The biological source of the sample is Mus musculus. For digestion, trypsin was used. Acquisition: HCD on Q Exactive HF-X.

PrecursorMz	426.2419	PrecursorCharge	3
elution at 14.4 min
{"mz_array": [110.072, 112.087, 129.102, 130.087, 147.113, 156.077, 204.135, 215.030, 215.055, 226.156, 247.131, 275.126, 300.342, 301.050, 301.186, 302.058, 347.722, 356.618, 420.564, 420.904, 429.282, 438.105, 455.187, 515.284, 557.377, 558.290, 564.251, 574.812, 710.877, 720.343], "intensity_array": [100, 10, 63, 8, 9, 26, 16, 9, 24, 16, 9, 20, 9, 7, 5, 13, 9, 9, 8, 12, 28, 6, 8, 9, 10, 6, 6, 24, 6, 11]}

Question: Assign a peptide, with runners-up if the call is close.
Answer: KTESHHKPKGK
Confidence: 0.99

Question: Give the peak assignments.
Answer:
- 110.072: imm H
- 129.102: y1-H2O+
- 130.087: y1-NH3+
- 147.113: y1+
- 204.135: y2+
- 226.156: internal KP
- 247.131: internal HH-CO
- 275.126: internal HH
- 347.722: y6++
- 420.564: precursor-NH3+++
- 429.282: y4+
- 455.187: internal TESH
- 515.284: y9-H2O++
- 557.377: y5+
- 574.812: y10++
- 720.343: b6+

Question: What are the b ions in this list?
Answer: b6.

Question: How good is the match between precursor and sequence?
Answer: Against the calculated m/z of 426.2422, the error is -0.7 ppm.